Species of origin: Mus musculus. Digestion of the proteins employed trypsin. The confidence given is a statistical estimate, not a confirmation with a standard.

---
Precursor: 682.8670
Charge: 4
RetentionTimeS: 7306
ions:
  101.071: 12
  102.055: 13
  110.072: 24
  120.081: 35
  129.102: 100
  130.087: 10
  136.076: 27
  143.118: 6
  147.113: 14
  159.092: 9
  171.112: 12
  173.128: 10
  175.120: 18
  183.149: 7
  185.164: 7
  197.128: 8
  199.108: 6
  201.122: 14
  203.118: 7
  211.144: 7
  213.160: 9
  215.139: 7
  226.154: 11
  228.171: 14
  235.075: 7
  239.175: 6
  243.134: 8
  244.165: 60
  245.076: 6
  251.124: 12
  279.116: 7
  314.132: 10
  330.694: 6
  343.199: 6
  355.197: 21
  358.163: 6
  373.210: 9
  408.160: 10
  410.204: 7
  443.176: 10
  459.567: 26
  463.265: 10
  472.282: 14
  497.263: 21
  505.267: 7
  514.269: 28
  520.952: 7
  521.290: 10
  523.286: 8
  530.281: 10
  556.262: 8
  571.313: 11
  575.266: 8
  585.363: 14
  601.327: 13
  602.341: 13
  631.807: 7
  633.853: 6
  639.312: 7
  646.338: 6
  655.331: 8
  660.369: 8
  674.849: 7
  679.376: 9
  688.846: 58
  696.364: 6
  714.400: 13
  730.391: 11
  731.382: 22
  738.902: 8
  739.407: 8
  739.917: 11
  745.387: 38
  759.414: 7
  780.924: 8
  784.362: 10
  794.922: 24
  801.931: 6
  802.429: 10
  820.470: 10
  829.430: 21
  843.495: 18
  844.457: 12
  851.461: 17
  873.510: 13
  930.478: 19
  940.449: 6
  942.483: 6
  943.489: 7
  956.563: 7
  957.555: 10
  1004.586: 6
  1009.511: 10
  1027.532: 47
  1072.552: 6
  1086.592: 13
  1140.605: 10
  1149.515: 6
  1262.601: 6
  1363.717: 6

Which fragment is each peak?
147.113 -> y1; 244.165 -> y2; 373.210 -> y3; 472.282 -> y4; 585.363 -> y5; 714.400 -> y6; 829.430 -> y7; 930.478 -> y8; 1027.532 -> y9; 514.269 -> y9²⁺; 1140.605 -> y10; 228.171 -> b2; 343.199 -> b3; 571.313 -> b5; 688.846 -> b11²⁺; 459.567 -> b11³⁺; 745.387 -> b12²⁺; 497.263 -> b12³⁺; 794.922 -> b13²⁺; 530.281 -> b13³⁺; 851.461 -> b14²⁺; 1072.552 -> b18²⁺; 129.102 -> y1-H2O; 130.087 -> y1-NH3; 226.154 -> y2-H2O; 355.197 -> y3-H2O; 1009.511 -> y9-H2O; 505.267 -> y9-H2O²⁺; 211.144 -> b2-NH3; 655.331 -> b6-NH3; 784.362 -> b7-NH3; 171.112 -> internal-PT-CO; 185.164 -> internal-LV-CO; 199.108 -> internal-PT; 213.160 -> internal-LV; 215.139 -> internal-EL-CO; 243.134 -> internal-EL; 245.076 -> internal-DE; 314.132 -> internal-PTD; 358.163 -> internal-DEL; 443.176 -> internal-PTDE; 556.262 -> internal-PTDEL; 102.055 -> Imm-E; 110.072 -> Imm-H; 120.081 -> Imm-F; 136.076 -> Imm-Y

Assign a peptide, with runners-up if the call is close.
VKDLDTEKYFHLVLPTDELVEPK
Probability correct: 99%

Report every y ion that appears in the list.
y1, y2, y3, y4, y5, y6, y7, y8, y9 and y10.

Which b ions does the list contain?
b2, b3, b5, b11, b12, b13, b14 and b18.

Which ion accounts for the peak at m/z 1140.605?
m/z 1140.605 is y10: the last 10 residues (LPTDELVEPK), charge 1+.